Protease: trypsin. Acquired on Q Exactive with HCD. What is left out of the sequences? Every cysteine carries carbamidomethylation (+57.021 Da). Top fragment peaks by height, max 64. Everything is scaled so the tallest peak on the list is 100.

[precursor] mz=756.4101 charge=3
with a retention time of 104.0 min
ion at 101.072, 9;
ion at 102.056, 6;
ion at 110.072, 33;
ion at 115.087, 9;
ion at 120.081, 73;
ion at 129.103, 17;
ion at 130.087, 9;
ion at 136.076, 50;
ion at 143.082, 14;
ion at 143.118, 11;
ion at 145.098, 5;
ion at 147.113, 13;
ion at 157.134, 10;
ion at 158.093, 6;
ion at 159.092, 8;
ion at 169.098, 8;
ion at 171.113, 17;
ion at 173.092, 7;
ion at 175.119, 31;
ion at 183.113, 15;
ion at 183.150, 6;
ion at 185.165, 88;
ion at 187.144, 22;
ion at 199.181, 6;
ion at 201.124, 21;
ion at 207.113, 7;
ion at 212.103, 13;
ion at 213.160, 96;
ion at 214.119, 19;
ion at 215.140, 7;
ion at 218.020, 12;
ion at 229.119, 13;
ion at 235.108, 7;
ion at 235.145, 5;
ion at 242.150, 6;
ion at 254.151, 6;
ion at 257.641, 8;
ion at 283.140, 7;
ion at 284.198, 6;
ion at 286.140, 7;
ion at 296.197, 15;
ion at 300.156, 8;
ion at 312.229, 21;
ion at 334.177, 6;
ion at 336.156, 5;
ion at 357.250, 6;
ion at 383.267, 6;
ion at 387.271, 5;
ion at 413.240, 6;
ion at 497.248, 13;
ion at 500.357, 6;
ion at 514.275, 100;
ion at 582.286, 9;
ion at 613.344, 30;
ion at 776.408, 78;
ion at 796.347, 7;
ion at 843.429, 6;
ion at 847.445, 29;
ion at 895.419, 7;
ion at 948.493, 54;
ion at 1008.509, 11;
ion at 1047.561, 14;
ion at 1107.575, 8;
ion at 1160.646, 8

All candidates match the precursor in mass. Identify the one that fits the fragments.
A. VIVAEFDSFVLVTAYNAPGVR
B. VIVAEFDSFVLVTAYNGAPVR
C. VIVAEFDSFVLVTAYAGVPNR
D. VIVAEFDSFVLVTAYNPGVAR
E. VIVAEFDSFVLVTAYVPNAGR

E, namely VIVAEFDSFVLVTAYVPNAGR. The b and y ions that match come to 12 for A, 12 for B, 12 for C, 12 for D and 14 for E.

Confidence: 99%
Peak labels:
102.056  immonium E
120.081  immonium F
136.076  immonium Y
143.118  internal VA-CO
145.098  internal TA-CO
158.093  y1-NH3
171.113  internal VA
173.092  internal TA
175.119  y1
183.113  internal VT-H2O
185.165  a2
201.124  internal VT
207.113  internal SF-CO
212.103  internal PN
213.160  b2
235.108  internal SF
257.641  y5²⁺
283.140  internal PNA
284.198  internal IVA
300.156  internal VAE
312.229  b3
334.177  internal SFV
336.156  internal TAY
383.267  b4
413.240  internal IVAE
497.248  y5-NH3
514.275  y5
613.344  y6
776.408  y7
843.429  b8-H2O
847.445  y8
948.493  y9
1008.509  b9
1047.561  y10
1107.575  b10
1160.646  y11